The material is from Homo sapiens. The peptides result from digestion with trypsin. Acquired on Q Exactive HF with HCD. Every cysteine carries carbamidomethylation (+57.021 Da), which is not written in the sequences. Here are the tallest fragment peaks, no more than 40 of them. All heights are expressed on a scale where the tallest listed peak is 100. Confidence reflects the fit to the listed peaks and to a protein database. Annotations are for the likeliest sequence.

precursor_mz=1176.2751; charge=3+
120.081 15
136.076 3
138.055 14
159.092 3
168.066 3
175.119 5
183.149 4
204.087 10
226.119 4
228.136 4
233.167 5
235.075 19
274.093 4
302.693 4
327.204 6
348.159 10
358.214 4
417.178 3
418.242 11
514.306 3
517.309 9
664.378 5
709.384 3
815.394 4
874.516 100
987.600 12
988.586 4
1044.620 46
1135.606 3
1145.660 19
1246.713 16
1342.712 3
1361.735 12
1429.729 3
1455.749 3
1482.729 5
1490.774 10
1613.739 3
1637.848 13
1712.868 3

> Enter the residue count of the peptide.
The peptide has 31 residues.

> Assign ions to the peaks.
y1 +R at 175.119, y4 +GSV at 418.242, y5 +V at 517.309, y6 +F at 664.378, y8 +PL at 874.516, y9 +L at 987.600, y10 +G at 1044.620, y11 +T at 1145.660, y12 +T at 1246.713, y13 +D at 1361.735, y14 +E at 1490.774, y15 +F at 1637.848, b2 +M(+15.99)S at 235.075, b3 +L at 348.159, b13 at 1482.729, y10-NH3²⁺ at 514.306, b4-H2O at 417.178, b15-CH4SO at 1712.868, int(PFL) at 358.214, immonium F at 120.081

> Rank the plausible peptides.
  M(+15.99)SLSSFSVNRPFLFFIFEDTTGLPLFVGSVR (near certain)

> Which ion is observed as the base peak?
The peak at m/z 874.516 belongs to y8, i.e. the last 8 residues (PLFVGSVR), charge 1+.

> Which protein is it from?
Alpha-2-antiplasmin (SERPINF2, P08697), residues 404 to 434.